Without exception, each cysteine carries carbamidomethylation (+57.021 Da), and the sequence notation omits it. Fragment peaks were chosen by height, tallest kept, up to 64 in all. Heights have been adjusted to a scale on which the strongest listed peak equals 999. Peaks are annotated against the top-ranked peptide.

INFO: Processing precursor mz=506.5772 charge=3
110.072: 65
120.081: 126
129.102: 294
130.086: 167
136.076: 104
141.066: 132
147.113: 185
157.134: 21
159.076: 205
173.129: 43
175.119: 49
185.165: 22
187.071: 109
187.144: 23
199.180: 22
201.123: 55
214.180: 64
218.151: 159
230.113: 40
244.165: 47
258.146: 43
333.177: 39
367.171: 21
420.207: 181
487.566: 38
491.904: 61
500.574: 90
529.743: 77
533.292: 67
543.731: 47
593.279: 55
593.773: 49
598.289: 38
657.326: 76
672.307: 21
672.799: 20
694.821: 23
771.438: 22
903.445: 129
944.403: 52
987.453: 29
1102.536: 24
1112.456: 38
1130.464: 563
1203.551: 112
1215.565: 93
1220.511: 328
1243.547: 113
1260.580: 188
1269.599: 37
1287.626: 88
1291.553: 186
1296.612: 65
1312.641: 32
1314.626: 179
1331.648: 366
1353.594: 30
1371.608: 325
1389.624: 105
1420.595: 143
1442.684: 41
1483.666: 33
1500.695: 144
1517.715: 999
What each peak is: no assignments
Proposed sequence: unknown
Neutral mass: 1516.710 Da

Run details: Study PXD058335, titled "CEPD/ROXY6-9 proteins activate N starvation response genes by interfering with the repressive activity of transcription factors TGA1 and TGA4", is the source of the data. The sample under study is from Arabidopsis thaliana. Sample details: strain: Col-0; material: root; treatment: biotin 150 µM, 1 h; extract: streptavidin pull-down of biotinylated proteins. Digested with trypsin. The instrument used was Q Exactive HF. Processing: isotope clusters collapsed and converted to charge 1; other peaks left as measured.